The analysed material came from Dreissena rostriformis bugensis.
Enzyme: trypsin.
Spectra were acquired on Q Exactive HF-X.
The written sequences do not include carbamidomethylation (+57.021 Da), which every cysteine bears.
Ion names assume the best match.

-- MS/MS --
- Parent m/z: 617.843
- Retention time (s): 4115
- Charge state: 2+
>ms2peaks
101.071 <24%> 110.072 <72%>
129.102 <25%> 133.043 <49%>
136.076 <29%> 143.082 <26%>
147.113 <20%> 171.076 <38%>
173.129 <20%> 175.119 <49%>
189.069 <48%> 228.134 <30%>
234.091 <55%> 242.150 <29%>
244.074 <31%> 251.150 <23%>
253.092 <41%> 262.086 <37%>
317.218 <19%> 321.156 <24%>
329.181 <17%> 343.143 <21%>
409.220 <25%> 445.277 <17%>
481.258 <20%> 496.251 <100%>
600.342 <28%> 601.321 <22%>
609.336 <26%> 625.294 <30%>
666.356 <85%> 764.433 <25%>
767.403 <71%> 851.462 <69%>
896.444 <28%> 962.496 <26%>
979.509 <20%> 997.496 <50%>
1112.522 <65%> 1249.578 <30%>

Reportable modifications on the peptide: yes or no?
Nope.

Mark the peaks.
147.113 (y1 +K), 317.218 (y3 +GL), 445.277 (y4 +Q), 764.433 (y7 +GYV), 851.462 (y8 +S), 143.082 (b2 +AA), 129.102 (y1-18), 962.496 (y9-17), 481.258 (y9-18^2), 609.336 (precursor-17^2), 329.181 (int. LQS), 101.071 (imm. Q), 136.076 (imm. Y)

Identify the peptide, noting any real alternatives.
* AALQSGYVQGLK, 99%
Probable co-eluting peptide: CTVQLHDTETGLSAYR (3+), giving 175.119 (y1), 262.086 (b2), 409.220 (y3), 496.251 (y4), 666.356 (y6), 767.403 (y7), 896.444 (y8), 997.496 (y9), 1112.522 (y10), 1249.578 (y11)